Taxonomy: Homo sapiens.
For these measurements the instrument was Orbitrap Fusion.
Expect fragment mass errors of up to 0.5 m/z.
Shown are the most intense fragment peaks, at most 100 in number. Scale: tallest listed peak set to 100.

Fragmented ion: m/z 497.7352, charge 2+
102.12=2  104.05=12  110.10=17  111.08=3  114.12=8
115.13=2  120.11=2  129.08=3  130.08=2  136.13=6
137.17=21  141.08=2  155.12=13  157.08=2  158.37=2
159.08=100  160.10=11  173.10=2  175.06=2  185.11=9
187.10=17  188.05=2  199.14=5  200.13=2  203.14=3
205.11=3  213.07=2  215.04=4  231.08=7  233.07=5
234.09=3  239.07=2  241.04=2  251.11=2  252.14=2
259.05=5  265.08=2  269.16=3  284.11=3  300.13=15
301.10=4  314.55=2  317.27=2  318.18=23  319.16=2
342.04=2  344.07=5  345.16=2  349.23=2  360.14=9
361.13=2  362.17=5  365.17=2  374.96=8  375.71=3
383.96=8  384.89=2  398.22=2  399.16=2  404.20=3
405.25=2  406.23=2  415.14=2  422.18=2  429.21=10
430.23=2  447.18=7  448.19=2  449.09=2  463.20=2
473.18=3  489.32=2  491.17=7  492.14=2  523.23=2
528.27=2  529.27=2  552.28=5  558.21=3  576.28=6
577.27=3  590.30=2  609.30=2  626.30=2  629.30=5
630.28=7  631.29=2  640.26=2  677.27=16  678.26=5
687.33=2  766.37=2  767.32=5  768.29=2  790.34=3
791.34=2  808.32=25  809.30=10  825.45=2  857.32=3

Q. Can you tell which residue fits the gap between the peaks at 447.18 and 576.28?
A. Gap 129.10: glutamate (E), residue mass 129.04.

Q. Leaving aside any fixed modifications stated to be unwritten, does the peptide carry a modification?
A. Yes, this peptide has a heavy SILAC label on K8.

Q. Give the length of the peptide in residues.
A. Its length is 8 residues.

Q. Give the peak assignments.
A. 155.12 is y1 +K(+8.01), 447.18 is y3 +EY, 576.28 is y4 +E, 808.32 is y6 +MT, 187.10 is b2 +SV, 137.17 is y1-H2O, 429.21 is y3-H2O, 558.21 is y4-H2O, 790.34 is y6-H2O, 159.08 is a2, 300.13 is b3-H2O or y2-H2O, 318.18 is y2 or b3, 677.27 is y5 or b6, 104.05 is immonium M, 136.13 is immonium Y, 448.19 is y3 isotope, 577.27 is y4 isotope, 809.30 is y6 isotope

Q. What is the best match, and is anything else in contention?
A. SVMTEEYK(+8.01) (99%)